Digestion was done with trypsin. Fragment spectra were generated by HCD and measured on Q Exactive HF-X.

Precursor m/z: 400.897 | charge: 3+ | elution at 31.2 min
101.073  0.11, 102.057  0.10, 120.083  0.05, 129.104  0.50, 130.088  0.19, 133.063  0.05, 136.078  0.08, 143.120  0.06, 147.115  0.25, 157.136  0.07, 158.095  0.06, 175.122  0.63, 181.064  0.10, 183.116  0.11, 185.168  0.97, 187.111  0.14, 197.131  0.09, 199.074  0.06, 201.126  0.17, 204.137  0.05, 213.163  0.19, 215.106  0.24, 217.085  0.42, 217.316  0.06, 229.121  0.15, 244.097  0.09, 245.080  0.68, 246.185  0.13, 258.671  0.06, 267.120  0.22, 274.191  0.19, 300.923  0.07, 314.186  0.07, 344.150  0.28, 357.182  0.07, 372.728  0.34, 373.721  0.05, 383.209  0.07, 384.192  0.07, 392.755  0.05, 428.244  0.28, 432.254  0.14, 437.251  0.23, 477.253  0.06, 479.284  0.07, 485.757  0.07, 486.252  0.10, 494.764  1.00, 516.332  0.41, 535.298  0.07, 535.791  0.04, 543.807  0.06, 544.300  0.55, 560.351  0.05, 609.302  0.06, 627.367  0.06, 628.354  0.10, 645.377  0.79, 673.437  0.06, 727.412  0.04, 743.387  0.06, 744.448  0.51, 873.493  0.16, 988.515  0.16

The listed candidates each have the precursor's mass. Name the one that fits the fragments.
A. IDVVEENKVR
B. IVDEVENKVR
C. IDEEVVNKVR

B
How many b and y ions match? 9 for A, 13 for B and 6 for C.

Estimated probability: 99%
Interpreted peaks:
175.122: y1
274.191: y2
516.332: y4
258.671: y4++
645.377: y5
744.448: y6
372.728: y6++
873.493: y7
437.251: y7++
988.515: y8
494.764: y8++
544.300: y9++
213.163: b2
158.095: y1-NH3
627.367: y5-H2O
628.354: y5-NH3
314.186: y5-H2O++
428.244: y7-H2O++
485.757: y8-H2O++
486.252: y8-NH3++
535.298: y9-H2O++
535.791: y9-NH3++
185.168: a2
187.111: int(VD-CO)
201.126: int(EV-CO)
215.106: int(VD)
217.085: int(DE-CO)
229.121: int(EV)
244.097: int(EN)
245.080: int(DE)
344.150: int(VDE)
102.057: immonium E